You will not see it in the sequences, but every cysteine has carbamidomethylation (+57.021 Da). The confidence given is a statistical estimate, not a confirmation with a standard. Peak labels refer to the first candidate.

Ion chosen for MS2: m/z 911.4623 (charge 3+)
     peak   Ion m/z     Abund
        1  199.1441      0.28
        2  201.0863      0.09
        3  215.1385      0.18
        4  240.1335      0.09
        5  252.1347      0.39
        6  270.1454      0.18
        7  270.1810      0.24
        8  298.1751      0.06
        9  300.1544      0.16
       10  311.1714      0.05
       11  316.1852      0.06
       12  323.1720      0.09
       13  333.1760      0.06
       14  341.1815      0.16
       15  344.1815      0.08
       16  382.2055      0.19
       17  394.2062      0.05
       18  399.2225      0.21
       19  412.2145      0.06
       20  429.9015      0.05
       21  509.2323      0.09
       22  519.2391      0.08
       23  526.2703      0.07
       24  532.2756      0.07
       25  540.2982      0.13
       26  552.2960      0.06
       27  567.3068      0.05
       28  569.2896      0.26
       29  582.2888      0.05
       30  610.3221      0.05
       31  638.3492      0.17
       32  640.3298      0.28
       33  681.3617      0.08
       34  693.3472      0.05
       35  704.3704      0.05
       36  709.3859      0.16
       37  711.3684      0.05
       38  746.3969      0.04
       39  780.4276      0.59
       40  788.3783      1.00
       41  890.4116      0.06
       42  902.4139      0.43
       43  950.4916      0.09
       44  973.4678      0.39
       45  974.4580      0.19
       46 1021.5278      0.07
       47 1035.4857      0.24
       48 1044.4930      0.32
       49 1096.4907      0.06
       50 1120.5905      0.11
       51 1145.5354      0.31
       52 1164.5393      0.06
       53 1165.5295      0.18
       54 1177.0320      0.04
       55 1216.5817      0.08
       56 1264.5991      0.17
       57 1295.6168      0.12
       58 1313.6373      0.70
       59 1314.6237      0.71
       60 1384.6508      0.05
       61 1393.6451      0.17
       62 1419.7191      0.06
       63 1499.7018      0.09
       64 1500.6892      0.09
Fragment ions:
| m/z | ion |
|---|---|
| 333.1760 | y3 +DAK |
| 519.2391 | y5 +AD |
| 788.3783 | y8 +PTA |
| 902.4139 | y9 +N |
| 973.4678 | y10 +A |
| 1044.4930 | y11 +A |
| 1145.5354 | y12 +T |
| 1216.5817 | y13 +A |
| 1313.6373 | y14 +P |
| 1384.6508 | y15 +A |
| 1499.7018 | y16 +D |
| 199.1441 | b2 +VV |
| 270.1810 | b3 +A |
| 399.2225 | b4 +E |
| 567.3068 | b6 +PA |
| 638.3492 | b7 +A |
| 709.3859 | b8 +A |
| 780.4276 | b9 +A |
| 1120.5905 | b13 |
| 1295.6168 | y14-H2O |
| 201.0863 | internal-AE |
| 240.1335 | internal-PAA |
| 252.1347 | internal-PAT-H2O |
| 270.1454 | internal-PAT |
| 300.1544 | internal-VAE |
| 311.1714 | internal-PAAA |
| 341.1815 | internal-APAT |
| 382.2055 | internal-PAAAA |
| 569.2896 | internal-PATAID |
Match: VVAEPAAAAPATAIDAPATAANPTAADDAK (0.99)
Theoretical neutral mass: 2731.3665 Da
Matched intensity: 64%
Observed mass: 2731.365 Da
Order not shown by the fragments: P5-A6, P10-A13, P23-A25, A26-D27, D28-K30

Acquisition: Species of origin: Verticillium dahliae JR2. Sample conditions: strain: JR2; material: mycelium; medium: potato dextrose medium; time: 72 h growth; extract: GFP-Trap affinity pull-down. Digestion was done with trypsin. Mass spectrometer: Q Exactive HF. Fragment peaks have been charge-reduced to 1+ wherever their charge could be determined.